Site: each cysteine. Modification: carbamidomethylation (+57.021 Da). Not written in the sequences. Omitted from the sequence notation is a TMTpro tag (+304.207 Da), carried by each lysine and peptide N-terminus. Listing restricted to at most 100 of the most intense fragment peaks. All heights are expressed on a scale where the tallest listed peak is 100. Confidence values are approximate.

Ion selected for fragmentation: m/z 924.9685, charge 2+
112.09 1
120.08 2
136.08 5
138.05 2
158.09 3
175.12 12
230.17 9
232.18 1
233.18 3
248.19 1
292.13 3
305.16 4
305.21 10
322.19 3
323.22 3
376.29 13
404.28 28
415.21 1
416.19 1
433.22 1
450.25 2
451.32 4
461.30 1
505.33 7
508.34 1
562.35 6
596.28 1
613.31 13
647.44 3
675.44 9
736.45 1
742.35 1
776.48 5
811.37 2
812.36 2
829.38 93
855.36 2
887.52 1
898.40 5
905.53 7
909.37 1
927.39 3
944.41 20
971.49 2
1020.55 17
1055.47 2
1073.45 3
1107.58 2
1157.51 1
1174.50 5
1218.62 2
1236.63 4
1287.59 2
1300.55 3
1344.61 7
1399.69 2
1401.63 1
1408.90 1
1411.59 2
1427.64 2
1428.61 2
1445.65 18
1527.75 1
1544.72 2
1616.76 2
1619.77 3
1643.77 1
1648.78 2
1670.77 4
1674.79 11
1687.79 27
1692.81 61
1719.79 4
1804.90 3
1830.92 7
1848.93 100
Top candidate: VTGLTEN[Deamidated]SEYQFR (0.99)
Modifications: deamidation on N7
Molecular formula: C75[13C]7H126N18[15N]2O28
Calculated mass: 1847.9226 Da
Bonds covered: 12 of 12
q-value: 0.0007
Protein match: Titin (TTN, A0A9F5I8Y1)
Residues whose order the peaks leave open: none
Peak identities: imm R-NH3 = 112.09, imm F = 120.08, imm Y = 136.08, y1-NH3+ = 158.09, y1+ = 175.12, YQ internal = 292.13, y2-NH3+ = 305.16, cleaved tag = 305.21, y2+ = 322.19, a1+ = 376.29, b1+ = 404.28, y3-NH3+ = 433.22, y3+ = 450.25, b2+ = 505.33, b3+ = 562.35, y4-NH3+ = 596.28, y4+ = 613.31, a4+ = 647.44, b4+ = 675.44, y5+ = 742.35, b5+ = 776.48, y6-H2O+ = 811.37, y6-NH3+ = 812.36, y6+ = 829.38, b6-H2O+ = 887.52, b6+ = 905.53, y7-NH3+ = 927.39, y7+ = 944.41, b7+ = 1020.55, y8+ = 1073.45, b8+ = 1107.58, y9+ = 1174.50, b9-H2O+ = 1218.62, b9+ = 1236.63, y10+ = 1287.59, y11+ = 1344.61, b10+ = 1399.69, y12-H2O+ = 1427.64, y12+ = 1445.65, b11+ = 1527.75, precursor+ = 1848.93

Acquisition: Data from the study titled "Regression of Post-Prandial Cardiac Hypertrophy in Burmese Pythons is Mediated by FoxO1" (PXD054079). Sample source (organism): Python bivittatus. Experimental condition: material: heart ventricle tissue; mixed: pooled feeding timepoints (TMT multiplex). The digest was prepared with trypsin. The instrument in this experiment was Q Exactive HF-X. Multiply charged fragments may be listed at their singly charged m/z, since the data were charge-deconvoluted.